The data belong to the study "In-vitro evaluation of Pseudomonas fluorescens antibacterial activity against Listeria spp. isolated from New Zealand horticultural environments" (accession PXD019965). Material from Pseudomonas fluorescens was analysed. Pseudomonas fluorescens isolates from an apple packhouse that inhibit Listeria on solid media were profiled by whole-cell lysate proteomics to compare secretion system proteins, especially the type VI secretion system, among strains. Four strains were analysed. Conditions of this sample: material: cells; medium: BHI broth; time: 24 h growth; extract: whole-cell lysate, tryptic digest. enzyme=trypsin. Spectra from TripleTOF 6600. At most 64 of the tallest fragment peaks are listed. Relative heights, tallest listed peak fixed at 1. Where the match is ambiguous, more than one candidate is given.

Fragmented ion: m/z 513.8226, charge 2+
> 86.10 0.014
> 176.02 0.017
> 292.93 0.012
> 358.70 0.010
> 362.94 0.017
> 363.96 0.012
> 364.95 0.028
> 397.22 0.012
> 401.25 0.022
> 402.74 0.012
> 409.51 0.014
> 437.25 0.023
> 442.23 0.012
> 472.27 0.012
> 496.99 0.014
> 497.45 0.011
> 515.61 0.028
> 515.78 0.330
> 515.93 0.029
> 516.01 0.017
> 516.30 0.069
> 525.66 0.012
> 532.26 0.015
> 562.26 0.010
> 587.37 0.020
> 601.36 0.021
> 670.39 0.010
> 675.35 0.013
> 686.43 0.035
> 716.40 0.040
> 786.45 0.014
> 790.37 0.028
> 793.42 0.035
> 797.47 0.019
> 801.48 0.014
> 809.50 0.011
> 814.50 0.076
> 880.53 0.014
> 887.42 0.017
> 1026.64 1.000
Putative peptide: LVQVNRVAK
Probability correct: 90%
Monoisotopic mass: 1025.6346 Da; Intensity explained: 9%; Observed mass: 1025.631 Da
Peaks accounted for: 587.37 is y5 | 686.43 is y6 | 814.50 is y7 | 809.50 is b7 | 880.53 is b8 | 797.47 is y7-NH3 | 86.10 is imm. L/I